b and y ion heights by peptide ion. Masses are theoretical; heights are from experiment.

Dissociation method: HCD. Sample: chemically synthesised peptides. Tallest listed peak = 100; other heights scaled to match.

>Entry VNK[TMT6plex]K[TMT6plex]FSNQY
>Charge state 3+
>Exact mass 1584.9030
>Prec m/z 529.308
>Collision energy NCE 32
182.081 [20] <y1>
214.119 [6] <b2>
286.192 [7] <b3++>
310.140 [6] <y2>
424.183 [3] <y3>
464.821 [83] <b4++>
538.355 [76] <b5++>
571.377 [8] <b3>
581.871 [67] <b6++>
638.893 [100] <b7++>
686.903 [6] <y7++>
702.922 [38] <b8++>
743.925 [8] <y8++>
1015.541 [3] <y6>
$$$$

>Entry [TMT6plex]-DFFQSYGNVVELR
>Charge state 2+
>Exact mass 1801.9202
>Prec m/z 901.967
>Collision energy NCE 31
175.119 [70] <y1>
288.203 [100] <y2>
345.197 [97] <b1>
417.246 [14] <y3>
492.266 [48] <b2>
516.314 [11] <y4>
615.382 [6] <y5>
639.334 [35] <b3>
656.338 [11] <y11++>
729.425 [4] <y6>
767.393 [39] <b4>
786.447 [18] <y7>
854.425 [25] <b5>
949.510 [12] <y8>
1036.542 [29] <y9>
1074.509 [7] <b7>
1164.601 [21] <y10>
1188.552 [16] <b8>
1287.621 [11] <b9>
1311.669 [13] <y11>
1386.689 [5] <b10>
1458.738 [10] <y12>
1515.732 [8] <b11>
1628.816 [7] <b12>
$$$$

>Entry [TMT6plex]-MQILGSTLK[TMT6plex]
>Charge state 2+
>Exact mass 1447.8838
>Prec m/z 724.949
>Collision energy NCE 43
361.211 [75] <b1>
376.276 [28] <y1>
489.269 [100] <b2>
489.360 [11] <y2>
590.407 [5] <y3>
602.353 [25] <b3>
677.440 [3] <y4>
715.437 [11] <b4>
734.461 [10] <y5>
772.459 [8] <b5>
847.545 [7] <y6>
859.491 [5] <b6>
960.629 [2] <y7>
$$$$

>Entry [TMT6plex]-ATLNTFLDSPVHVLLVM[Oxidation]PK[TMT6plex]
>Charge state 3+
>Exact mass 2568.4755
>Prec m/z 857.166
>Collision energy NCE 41
301.207 [9] <b1>
376.276 [29] <y1>
402.255 [13] <b2>
473.328 [100] <y2>
515.339 [13] <b3>
620.364 [12] <y3>
629.382 [26] <b4>
719.432 [9] <y4>
730.430 [42] <b5>
763.414 [25] <b12++>
812.948 [13] <b13++>
832.516 [8] <y5>
869.490 [9] <b14++>
877.498 [44] <b6>
945.600 [7] <y6>
990.582 [21] <b7>
1105.609 [52] <b8>
1192.641 [35] <b9>
1289.694 [7] <b10>
1388.762 [31] <b11>
$$$$

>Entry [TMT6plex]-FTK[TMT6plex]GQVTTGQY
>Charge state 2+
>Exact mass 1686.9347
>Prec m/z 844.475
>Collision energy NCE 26
310.140 [2] <y2>
367.161 [1] <y3>
377.239 [4] <b1>
468.209 [2] <y4>
478.286 [1] <b2>
510.816 [7] <b5++>
560.350 [18] <b6++>
569.257 [4] <y5>
610.874 [27] <b7++>
661.398 [33] <b8++>
668.325 [2] <y6>
689.908 [23] <b9++>
753.938 [100] <b10++>
853.405 [1] <y8>
892.566 [1] <b4>
1020.624 [8] <b5>
1119.693 [12] <b6>
1210.663 [3] <y9>
1220.740 [7] <b7>
1311.711 [5] <y10>
1321.788 [3] <b8>
1378.809 [5] <b9>
$$$$

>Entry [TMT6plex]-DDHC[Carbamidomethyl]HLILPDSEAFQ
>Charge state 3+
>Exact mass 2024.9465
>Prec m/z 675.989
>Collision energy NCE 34
147.076 [87] <y1>
294.145 [34] <y2>
345.197 [11] <b1>
379.160 [3] <b4++>
447.690 [66] <b5++>
460.224 [11] <b2>
504.232 [100] <b6++>
560.774 [88] <b7++>
597.283 [7] <b3>
617.316 [59] <b8++>
723.356 [13] <b10++>
757.314 [11] <b4>
766.872 [6] <b11++>
831.393 [16] <b12++>
866.912 [9] <b13++>
894.373 [15] <b5>
1007.457 [18] <b6>
1120.541 [21] <b7>
1233.625 [21] <b8>
$$$$